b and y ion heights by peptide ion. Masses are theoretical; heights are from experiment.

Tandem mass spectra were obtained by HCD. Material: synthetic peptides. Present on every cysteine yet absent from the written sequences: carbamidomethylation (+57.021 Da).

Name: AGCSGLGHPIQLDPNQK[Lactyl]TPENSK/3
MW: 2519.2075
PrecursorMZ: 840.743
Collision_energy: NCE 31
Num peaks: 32
129.066 7 b2+
147.113 9 y1+
234.145 15 y2+
348.188 21 y3+
376.129 1 b4+
433.150 2 b5+
438.227 3 y7++
477.230 4 y4+
502.256 2 y8++
559.278 2 y9++
574.283 100 y5+
603.255 4 b7+
607.804 62 y10++
653.814 2 b13++
665.318 2 y11++
675.331 44 y6+
785.889 1 y13++
842.431 3 y14++
875.447 27 y7+
950.451 1 b10+
987.998 1 y17++
1003.505 11 y8+
1073.050 3 y19++
1116.566 3 y20++
1117.548 15 y9+
1214.601 31 y10+
1225.092 1 y22++
1329.628 4 y11+
1442.712 1 y12+
1570.771 1 y13+
1683.855 1 y14+
1780.908 2 y15+

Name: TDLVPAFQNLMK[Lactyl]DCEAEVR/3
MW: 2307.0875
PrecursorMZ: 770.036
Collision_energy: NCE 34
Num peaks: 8
175.119 65 y1+
217.082 62 b2+
274.187 36 y2+
330.166 100 b3+
403.230 9 y3+
429.234 20 b4+
474.267 23 y4+
603.310 8 y5+

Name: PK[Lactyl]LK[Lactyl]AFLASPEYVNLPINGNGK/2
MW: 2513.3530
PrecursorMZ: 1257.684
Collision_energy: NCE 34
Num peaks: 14
204.134 6 y2+
298.176 72 b2+
375.199 10 y4+
411.260 55 b3+
489.242 23 y5+
611.376 28 b4+
682.413 18 b5+
699.378 100 y7+
812.462 14 y8+
829.482 18 b6+
926.505 12 y9+
942.566 6 b7+
1013.603 8 b8+
1414.733 10 y13+

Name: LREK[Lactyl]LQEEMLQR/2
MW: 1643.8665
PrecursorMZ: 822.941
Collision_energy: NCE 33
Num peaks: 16
175.119 100 y1+
399.235 23 b3+
416.262 15 y3+
547.302 24 y4+
549.793 26 b8++
676.345 29 y5+
805.387 41 y6+
933.446 35 y7+
969.536 24 b7+
1046.530 29 y8+
1098.579 33 b8+
1229.620 43 b9+
1246.646 20 y9+
1342.703 21 b10+
1375.689 39 y10+
1470.762 25 b11+

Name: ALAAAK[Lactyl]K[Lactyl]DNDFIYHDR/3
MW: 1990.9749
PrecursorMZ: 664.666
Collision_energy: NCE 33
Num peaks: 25
175.119 41 y1+
185.128 85 b2+
214.106 4 y3++
256.166 43 b3+
290.146 30 y2+
295.638 3 y4++
327.203 12 b4+
352.180 3 y5++
425.714 4 y6++
427.205 43 y3+
540.249 3 y8++
590.268 100 y4+
597.762 12 y9++
697.820 28 y10++
703.352 38 y5+
797.878 30 y11++
833.397 29 y12++
850.421 38 y6+
868.916 18 y13++
904.434 24 y14++
965.448 18 y7+
1079.490 36 y8+
1194.517 70 y9+
1394.634 60 y10+
1594.750 5 y11+

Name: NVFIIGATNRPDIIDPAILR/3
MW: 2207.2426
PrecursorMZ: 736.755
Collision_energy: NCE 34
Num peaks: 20
175.119 9 y1+
214.119 28 b2+
288.203 2 y2+
361.187 33 b3+
474.271 6 b4+
569.377 100 y5+
587.355 1 b5+
639.880 1 y11++
684.404 2 y6+
696.902 2 y12++
747.425 4 y13++
782.944 6 y14++
797.488 1 y7+
811.455 38 y15++
816.461 1 b8+
867.997 39 y16++
910.572 7 y8+
924.539 20 y17++
998.073 29 y18++
1122.652 7 y10+

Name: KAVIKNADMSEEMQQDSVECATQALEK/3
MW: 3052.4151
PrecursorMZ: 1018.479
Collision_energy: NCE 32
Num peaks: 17
147.113 100 y1+
276.155 44 y2+
389.239 47 y3+
460.277 33 y4+
460.729 10 y8++
588.335 36 y5+
618.300 34 y11++
760.420 28 y7+
852.408 19 b15++
869.393 3 y15++
920.451 68 y8+
1049.493 64 y9+
1148.562 20 y10+
1164.985 4 y20++
1235.594 31 y11+
1316.651 4 b12+
1350.621 24 y12+